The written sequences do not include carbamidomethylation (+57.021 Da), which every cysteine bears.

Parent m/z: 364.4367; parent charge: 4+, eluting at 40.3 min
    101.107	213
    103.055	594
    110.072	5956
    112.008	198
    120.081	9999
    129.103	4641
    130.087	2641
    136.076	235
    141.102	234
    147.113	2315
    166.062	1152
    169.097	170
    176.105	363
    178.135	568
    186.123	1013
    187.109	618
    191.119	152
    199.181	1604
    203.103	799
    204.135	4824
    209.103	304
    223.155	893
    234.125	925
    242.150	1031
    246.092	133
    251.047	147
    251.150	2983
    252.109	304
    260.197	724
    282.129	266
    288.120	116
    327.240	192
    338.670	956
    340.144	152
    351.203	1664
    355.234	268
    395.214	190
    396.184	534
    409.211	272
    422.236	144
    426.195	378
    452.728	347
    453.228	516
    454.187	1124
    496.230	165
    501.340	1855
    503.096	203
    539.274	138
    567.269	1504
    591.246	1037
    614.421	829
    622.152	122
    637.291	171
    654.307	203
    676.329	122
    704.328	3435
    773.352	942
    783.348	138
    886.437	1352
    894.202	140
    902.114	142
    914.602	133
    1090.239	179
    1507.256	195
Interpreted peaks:
147.113: y1
204.135: y2
351.203: y3
176.105: y3++
422.236: y4
251.150: b2
496.230: b4
567.269: b5
704.328: b6
409.211: b7++
452.728: b8++
129.103: y1-H2O
130.087: y1-NH3
186.123: y2-H2O
187.109: y2-NH3
886.437: b8-H2O
223.155: a2
539.274: a5
209.103: int. AH
246.092: int. NM
252.109: int. HN
288.120: int. SEA
340.144: int. MAH
453.228: int. MAHL
454.187: int. HNMA
101.107: imm(K)
110.072: imm(H)
120.081: imm(F)
Candidates:
1. LHNMAHLSEAFGK, almost certain, 99%
Modifications: none
Calculated monoisotopic mass: 1453.7136 Da
Mass error: +2.8 ppm
Cleavages seen: 10 of 12
Source protein: Lipoprotein (TPE_2481, S6A1W7)
Order taken from the database: L1-H2, N3-M4

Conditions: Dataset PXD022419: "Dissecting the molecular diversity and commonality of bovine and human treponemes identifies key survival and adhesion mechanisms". Recorded for this sample: organism: Treponema pedis; material: cell pellet. Proteolytic enzyme: trypsin. The mass spectrometer was Q Exactive.